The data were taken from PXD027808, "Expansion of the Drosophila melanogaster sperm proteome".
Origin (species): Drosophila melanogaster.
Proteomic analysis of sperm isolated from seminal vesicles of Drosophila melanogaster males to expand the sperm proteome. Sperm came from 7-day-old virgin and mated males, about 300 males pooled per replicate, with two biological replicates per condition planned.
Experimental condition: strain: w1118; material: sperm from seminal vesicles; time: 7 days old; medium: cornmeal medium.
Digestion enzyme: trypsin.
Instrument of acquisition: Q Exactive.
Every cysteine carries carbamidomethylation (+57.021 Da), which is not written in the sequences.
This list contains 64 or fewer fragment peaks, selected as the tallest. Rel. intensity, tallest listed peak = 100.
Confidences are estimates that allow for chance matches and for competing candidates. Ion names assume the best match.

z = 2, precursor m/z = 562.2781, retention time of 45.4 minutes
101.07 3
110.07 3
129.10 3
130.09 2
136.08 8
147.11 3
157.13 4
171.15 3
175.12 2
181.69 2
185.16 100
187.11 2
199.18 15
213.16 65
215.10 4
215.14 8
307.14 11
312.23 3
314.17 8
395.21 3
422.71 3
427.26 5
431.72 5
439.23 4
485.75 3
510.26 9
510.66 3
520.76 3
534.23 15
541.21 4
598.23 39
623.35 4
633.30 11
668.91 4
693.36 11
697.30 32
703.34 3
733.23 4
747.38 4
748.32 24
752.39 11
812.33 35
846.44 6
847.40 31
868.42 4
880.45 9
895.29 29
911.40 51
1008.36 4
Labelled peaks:
147.11 → y1
307.14 → y2
541.21 → y4
598.23 → y5
697.30 → y6
812.33 → y7
911.40 → y8
213.16 → b2
312.23 → b3
427.26 → b4
129.10 → y1-18
130.09 → y1-17
534.23 → y5-64
633.30 → y6-64
748.32 → y7-64
847.40 → y8-64
185.16 → a2
187.11 → VD-28 internal
215.10 → VD internal
314.17 → VVD internal
Putative peptide: LVVDVGSM[Oxidation]CK (confidence 99%)
Formula: C46H82N12O16S2
Calculated mass: 1122.5413 Da
Share of listed intensity explained: 73%
Cleavages seen: 7 of 9
Source protein: Cytosol aminopeptidase (S-Lap3, Q961W5)
Location: 397-406
Species: Drosophila melanogaster
Order taken from the database: L1-V2, S7-M8
Likely interfering peptide: LEQEIATYR (2+, m/z 561.79): y1 175.12, y3 439.23, y4 510.26, y5 623.35, y6 752.39, y7 880.45